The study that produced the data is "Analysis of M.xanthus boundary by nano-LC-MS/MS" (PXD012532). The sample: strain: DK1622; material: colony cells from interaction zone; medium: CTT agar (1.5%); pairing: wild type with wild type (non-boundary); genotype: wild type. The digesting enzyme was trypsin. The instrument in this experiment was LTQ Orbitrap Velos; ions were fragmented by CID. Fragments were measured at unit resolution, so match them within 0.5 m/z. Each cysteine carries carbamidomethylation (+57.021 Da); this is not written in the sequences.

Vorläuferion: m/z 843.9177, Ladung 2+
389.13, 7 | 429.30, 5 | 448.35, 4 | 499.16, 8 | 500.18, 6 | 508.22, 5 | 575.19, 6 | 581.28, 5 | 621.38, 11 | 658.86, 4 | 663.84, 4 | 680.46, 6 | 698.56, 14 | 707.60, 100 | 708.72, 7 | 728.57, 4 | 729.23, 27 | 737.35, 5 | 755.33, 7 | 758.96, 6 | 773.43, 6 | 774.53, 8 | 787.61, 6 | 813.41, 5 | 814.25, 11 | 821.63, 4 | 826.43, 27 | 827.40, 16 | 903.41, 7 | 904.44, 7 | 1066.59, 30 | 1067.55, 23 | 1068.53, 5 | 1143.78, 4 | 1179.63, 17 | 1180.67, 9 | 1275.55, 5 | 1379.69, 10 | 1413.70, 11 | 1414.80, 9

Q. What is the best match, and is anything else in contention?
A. LCPHIYNTIADVDR
Posterior probability: 0.99

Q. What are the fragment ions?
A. {"y3": 389.13, "y5": 575.19, "y8": 903.41, "y9": 1066.59, "y10": 1179.63, "y11(2+)": 658.86, "y12": 1413.70, "y12(2+)": 707.60, "y13(2+)": 787.61, "b4": 508.22, "b5": 621.38, "y10-H2O(2+)": 581.28, "y12-H2O(2+)": 698.56, "b12-H2O": 1379.69, "y9 M+1": 1067.55, "y10 M+1": 1180.67, "y12 M+1": 1414.80}

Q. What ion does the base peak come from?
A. At m/z 707.60 the ion is y12(2+), which denotes the last 12 residues (PHIYNTIADVDR), charge 2+.

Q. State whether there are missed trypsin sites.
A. The peptide contains none.

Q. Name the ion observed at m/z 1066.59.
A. The m/z 1066.59 peak is y9, meaning the last 9 residues (YNTIADVDR), charge 1+.

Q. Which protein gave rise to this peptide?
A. Aminotransferase, class V (MXAN_5155, Q1D215), residues 443 to 456.